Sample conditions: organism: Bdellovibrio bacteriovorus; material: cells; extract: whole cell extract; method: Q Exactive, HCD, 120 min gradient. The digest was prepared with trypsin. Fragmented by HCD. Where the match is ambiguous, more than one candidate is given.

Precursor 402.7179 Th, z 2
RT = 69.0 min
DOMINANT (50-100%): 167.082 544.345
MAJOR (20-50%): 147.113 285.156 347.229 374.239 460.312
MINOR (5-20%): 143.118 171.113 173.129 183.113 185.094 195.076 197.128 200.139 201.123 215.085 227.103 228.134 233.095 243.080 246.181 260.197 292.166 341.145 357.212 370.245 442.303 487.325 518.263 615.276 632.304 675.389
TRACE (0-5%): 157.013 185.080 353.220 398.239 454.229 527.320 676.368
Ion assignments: 147.113 y1+; 260.197 y2+; 374.239 y3+; 487.325 y4+; 544.345 y5+; 675.389 y6+; 357.212 y3-NH3+; 527.320 y5-NH3+; 243.080 b2-H2O+; 233.095 a2+; 285.156 GLN internal; 398.239 GLNI internal
Sequences that fit:
- EMGLNIK [confident]
PTMs: none | Chemical formula: C34H61N9O11S | Theoretical neutral mass: 803.4211 Da | Precursor error: +0.2 ppm | Matched intensity: 42% | Precursor neutral mass: 803.421 Da | Residues whose order the peaks leave open: none
Probable second peptide in the scan: KYPENILTVK, charge 3, m/z 402.24; its peaks: 246.181 y2+; 292.166 b2+; 347.229 y3+; 460.312 y4+; 518.263 b4+; 632.304 b5+